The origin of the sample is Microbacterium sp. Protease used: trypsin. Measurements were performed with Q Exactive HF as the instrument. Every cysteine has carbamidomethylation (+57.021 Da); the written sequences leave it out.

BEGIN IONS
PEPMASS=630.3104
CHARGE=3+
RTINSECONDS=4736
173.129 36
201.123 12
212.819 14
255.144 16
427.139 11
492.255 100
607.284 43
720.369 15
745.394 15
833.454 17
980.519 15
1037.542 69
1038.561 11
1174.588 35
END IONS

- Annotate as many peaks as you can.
  492.26 → y4
607.28 → y5 +D
720.37 → y6 +L
833.45 → y7 +L
980.52 → y8 +F
1037.54 → y9 +G
1174.59 → y10 +H
201.12 → b2 +LS
255.14 → y2-NH3
173.13 → a2

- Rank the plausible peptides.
  LSQEDAAHGFLLDGYPR
Conf.: high, 99%
Other contenders: none in contention

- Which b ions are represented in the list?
  b2.

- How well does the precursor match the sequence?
  The error is -1.1 ppm relative to the theoretical m/z of 630.3111.